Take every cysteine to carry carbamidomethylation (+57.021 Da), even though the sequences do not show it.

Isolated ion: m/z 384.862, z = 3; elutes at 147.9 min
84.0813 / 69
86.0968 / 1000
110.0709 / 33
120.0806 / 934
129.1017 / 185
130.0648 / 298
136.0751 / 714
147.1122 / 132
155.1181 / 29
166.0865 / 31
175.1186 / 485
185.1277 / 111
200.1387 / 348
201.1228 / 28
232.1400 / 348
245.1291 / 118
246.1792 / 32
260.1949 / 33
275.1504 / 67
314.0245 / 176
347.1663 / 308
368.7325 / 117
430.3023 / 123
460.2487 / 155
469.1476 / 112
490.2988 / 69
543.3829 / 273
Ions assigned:
175.1186: y(1)
232.1400: y(2)
347.1663: y(3)
460.2487: y(4)
86.0968: immonium L/I
136.0751: immonium Y
Interpretation: VMLDAYLDGR - 90%
Calculated monoisotopic mass: 1151.5645 Da; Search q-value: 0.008; From protein: ATP synthase gamma chain (atpG, Q88BX3); Precursor neutral mass: 1151.564 Da

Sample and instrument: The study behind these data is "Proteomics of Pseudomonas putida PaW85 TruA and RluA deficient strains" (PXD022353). organism=Pseudomonas putida KT2440. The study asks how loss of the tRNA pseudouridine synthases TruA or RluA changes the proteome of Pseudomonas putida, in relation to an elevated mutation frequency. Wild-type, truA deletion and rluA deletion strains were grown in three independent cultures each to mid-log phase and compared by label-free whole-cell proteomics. The sample: strain: PaW85 (KT2440 isogenic); material: whole cells; genotype: rluA deletion; medium: M9 glucose + casamino acids; time: mid-log phase. Digestion: trypsin. Data acquired on LTQ Orbitrap XL.